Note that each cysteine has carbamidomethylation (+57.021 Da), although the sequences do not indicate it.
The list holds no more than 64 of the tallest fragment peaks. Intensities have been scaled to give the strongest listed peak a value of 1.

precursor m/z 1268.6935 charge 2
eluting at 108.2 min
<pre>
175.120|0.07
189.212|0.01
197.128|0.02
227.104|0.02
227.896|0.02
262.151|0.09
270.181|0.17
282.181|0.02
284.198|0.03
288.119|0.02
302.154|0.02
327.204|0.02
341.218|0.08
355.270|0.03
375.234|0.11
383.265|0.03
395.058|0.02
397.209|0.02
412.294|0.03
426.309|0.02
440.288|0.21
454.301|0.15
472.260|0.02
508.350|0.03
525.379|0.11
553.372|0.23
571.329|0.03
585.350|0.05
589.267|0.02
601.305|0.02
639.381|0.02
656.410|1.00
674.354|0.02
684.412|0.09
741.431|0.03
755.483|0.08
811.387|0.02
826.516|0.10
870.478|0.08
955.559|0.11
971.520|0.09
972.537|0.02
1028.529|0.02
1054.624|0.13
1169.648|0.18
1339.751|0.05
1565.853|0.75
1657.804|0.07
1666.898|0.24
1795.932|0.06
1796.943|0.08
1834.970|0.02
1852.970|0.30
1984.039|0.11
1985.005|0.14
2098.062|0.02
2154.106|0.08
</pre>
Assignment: AVVLGLMGETPEAVDVEAVPAIISR, probability 0.99
Mods: none
Formula: C112H190N28O36S
Precursor mass error: +4.2 ppm
Matched intensity: 84%
Bonds covered: 18 of 24
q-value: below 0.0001
From protein: L-serine dehydratase (sdaA, Q1CZ56)
Location: 66-90
Species: Myxococcus xanthus
Observed mass: 2535.372 Da
Order not fixed by the main ion series: A1-V3, P11-E12, A13-V14, P20-I22
Matched peaks: 656.410 y6; 1565.853 y15; 1852.970 y18; 1666.898 y16; 553.372 b6; 440.288 b5; 1169.648 y11; 270.181 b3; 1054.624 y10; 955.559 y9; 375.234 y3; 525.379 a6; 826.516 y8; 262.151 y2; 971.520 b10; 684.412 b7; 870.478 b9; 1796.943 y17 M+1; 2154.106 y21; 755.483 y7; 175.120 y1; 1795.932 y17; 1339.751 y13; 284.198 internal-LGL; 741.431 b8; 412.294 a5; 383.265 b4; 355.270 a4; 639.381 y6-NH3; 1834.970 y18-H2O; 397.209 internal-PEAV; 282.181 internal-PAI; 227.104 internal-PE; 197.128 internal-VP; 288.119 internal-GET; 302.154 internal-GLM

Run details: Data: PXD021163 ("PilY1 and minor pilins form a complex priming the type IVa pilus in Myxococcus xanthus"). The material is from Myxococcus xanthus DK 1622. Recorded for this sample: strain: DK1622 derivative. Proteolysis: trypsin. The data come from Q Exactive.